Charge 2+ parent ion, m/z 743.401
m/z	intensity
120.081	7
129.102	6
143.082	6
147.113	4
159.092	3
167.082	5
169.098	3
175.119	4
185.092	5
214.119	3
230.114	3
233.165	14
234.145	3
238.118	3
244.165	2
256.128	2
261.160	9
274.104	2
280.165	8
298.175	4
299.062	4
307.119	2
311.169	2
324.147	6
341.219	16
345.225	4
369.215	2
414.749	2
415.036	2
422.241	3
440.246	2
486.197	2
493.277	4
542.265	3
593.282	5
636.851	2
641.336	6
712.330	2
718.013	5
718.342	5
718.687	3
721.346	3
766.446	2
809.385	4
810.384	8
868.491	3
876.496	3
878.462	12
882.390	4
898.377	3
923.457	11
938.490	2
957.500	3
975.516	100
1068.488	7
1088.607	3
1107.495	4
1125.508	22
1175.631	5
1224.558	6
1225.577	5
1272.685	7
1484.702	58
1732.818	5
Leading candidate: AAAPSLPPEAFVSTK
Estimated probability: 0.99
PTMs: none | Calculated monoisotopic mass: 1484.7875 Da | Cleavages seen: 7 of 14 | From protein: E3 ubiquitin-protein ligase (LOC113497797, A0A7E5VYB1) | Observed mass: 1484.787 Da
Identified fragments:
ion	m/z
F immonium	120.081
y1-H2O	129.102
b2	143.082
y1	147.113
b3	214.119
internal APS-H2O	238.118
internal APS	256.128
internal PSL-H2O	280.165
internal PSL	298.175
b4	311.169
internal APSL	369.215
b6-H2O	493.277
internal PPEAF	542.265
y12++	636.851
y8	878.462
y9-H2O	957.500
y9	975.516
y10	1088.607
y11	1175.631
y12	1272.685

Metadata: Species listed for the study: Spodoptera frugiperda and Trichoplusia ni. The sample: strain: High Five; material: cells; extract: tryptic peptides, high pH reversed-phase prefractionated; method: MaxQuant Andromeda peak list, HCD FTMS. Digestion of the proteins employed trypsin. Where isotope peaks gave a fragment's charge, it was converted to its singly charged m/z.